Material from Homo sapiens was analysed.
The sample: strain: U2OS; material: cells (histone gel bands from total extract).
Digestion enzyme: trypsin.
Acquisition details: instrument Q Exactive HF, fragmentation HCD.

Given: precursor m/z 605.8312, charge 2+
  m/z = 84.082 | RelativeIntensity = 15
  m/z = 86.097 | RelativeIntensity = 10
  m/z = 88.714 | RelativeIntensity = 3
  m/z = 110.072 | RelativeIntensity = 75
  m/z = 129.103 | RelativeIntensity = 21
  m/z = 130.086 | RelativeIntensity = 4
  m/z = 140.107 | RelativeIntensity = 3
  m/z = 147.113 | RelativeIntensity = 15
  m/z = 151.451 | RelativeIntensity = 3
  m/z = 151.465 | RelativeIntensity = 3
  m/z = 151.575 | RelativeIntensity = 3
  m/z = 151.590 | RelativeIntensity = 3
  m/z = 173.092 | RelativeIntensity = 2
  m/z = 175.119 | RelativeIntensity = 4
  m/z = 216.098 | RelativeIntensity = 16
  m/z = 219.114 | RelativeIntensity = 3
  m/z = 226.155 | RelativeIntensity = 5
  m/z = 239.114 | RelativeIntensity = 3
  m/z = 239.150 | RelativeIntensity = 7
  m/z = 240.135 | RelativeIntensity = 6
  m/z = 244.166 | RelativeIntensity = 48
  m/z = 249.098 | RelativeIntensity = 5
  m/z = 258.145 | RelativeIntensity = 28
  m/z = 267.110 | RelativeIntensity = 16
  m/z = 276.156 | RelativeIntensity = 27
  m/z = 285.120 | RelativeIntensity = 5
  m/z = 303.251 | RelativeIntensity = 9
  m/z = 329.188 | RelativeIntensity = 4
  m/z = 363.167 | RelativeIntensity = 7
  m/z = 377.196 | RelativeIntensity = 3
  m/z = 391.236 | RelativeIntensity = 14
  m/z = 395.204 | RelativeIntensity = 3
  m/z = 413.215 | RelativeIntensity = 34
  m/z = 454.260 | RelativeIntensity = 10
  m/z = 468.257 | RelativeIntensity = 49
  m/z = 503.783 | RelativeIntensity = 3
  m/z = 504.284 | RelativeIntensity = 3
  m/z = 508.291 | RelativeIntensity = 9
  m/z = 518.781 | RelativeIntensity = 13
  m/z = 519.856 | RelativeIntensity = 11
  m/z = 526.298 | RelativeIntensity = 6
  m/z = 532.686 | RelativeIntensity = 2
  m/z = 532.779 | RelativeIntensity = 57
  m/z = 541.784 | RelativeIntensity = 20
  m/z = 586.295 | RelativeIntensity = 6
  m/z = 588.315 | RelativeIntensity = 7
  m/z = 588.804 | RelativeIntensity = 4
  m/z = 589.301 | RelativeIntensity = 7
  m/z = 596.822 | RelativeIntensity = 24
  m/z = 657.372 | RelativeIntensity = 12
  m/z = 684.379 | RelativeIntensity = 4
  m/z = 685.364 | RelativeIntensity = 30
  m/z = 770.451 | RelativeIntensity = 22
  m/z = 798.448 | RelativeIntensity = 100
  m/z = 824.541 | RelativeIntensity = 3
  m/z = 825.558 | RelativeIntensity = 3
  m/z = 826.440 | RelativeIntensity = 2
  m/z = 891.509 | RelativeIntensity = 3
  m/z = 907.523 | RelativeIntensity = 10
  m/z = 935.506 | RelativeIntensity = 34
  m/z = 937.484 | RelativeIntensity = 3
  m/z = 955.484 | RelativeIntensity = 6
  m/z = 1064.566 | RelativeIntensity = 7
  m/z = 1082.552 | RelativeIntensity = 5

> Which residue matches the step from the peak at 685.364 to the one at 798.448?
A gap of 113.084 fits leucine or isoleucine (L/I), residue mass 113.084.

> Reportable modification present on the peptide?
No reportable modification.

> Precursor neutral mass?
1209.648 Da, from (m/z − 1.00728) × 2.

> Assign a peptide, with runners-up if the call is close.
VRESNVLHEK
Estimated confidence: very strong, 99%
Competing matches: none close

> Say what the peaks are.
* 84.082 = imm K-NH3
* 86.097 = imm L/I
* 110.072 = imm H
* 129.103 = y1-H2O
* 130.086 = y1-NH3
* 147.113 = y1
* 239.114 = internal HE-CO
* 239.150 = b2-NH3
* 249.098 = internal HE-H2O
* 258.145 = y2-H2O
* 267.110 = internal HE
* 276.156 = y2
* 395.204 = y3-H2O
* 413.215 = y3
* 468.257 = b8^2
* 508.291 = y4-H2O
* 526.298 = y4
* 532.779 = b9^2
* 586.295 = b5
* 596.822 = p-H2O^2
* 657.372 = a6
* 685.364 = b6
* 770.451 = a7
* 798.448 = b7
* 826.440 = y7
* 935.506 = b8
* 937.484 = y8-H2O
* 955.484 = y8

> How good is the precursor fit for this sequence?
The calculated m/z equals 605.8306; accordingly, the error equals +1.0 ppm.